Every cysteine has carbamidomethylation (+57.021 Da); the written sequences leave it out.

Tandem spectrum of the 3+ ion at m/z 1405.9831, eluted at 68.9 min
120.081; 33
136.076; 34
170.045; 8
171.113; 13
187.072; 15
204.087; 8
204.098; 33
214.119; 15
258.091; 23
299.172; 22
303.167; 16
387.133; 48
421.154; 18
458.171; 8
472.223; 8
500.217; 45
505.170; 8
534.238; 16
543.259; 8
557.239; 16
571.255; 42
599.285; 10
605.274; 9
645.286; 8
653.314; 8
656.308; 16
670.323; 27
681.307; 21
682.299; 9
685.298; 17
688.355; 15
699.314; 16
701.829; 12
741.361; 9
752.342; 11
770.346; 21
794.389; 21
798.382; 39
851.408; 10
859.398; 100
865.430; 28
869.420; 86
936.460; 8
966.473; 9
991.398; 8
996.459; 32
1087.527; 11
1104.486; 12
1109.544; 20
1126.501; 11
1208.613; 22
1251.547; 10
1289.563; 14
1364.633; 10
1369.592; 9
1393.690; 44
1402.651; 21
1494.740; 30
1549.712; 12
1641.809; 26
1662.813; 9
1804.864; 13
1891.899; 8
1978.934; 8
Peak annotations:
204.098 → y2
303.167 → y3
859.398 → y9
996.459 → y10
1109.544 → y11
1208.613 → y12
1393.690 → y14
1494.740 → y15
1641.809 → y16
1804.864 → y17
1891.899 → y18
1978.934 → y19
171.113 → b2
299.172 → b3
685.298 → b6
798.382 → b7
869.420 → b8
966.473 → b9
1126.501 → b10
1289.563 → b11
1402.651 → b12
1549.712 → b13
1662.813 → b14
187.072 → y2-NH3
851.408 → b8-H2O
214.119 → VN internal
258.091 → PC internal
387.133 → PCE internal
421.154 → PCY internal
458.171 → PN(deam)GGM internal
500.217 → PCEI internal
505.170 → TCQD internal
534.238 → PCYL internal
557.239 → PN(deam)GGMV internal
571.255 → PCEIA internal
681.307 → PCYLF internal
794.389 → PCYLFL internal
120.081 → imm F
136.076 → imm Y
Leading candidate: VAQPCEIAPCYLFLATCQDSSYFTGQVLHPN(deam)GGMVVNA
Match confidence: probable
Modified residues: deamidation on N31; Molecular formula: C185H279N47O58S4; Calculated mass: 4214.9210 Da; Intensity explained: 77%; Protein: Uncharacterized protein (LOC100809384, A0A0R0J965); Residues: 282-319; Species: Glycine max; Neutral mass: 4214.927 Da

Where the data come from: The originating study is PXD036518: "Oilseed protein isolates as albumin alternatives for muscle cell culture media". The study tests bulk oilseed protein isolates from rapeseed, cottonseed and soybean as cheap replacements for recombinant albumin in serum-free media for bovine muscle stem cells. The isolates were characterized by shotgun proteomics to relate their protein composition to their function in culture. Conditions of this sample: organism: Glycine max; material: soybean protein isolate; extract: alkaline extraction, acid precipitation, soluble at pH 7.2, ultrafiltration 3 kDa. enzyme=trypsin. Which instrument and fragmentation? Orbitrap Exploris 480 and HCD.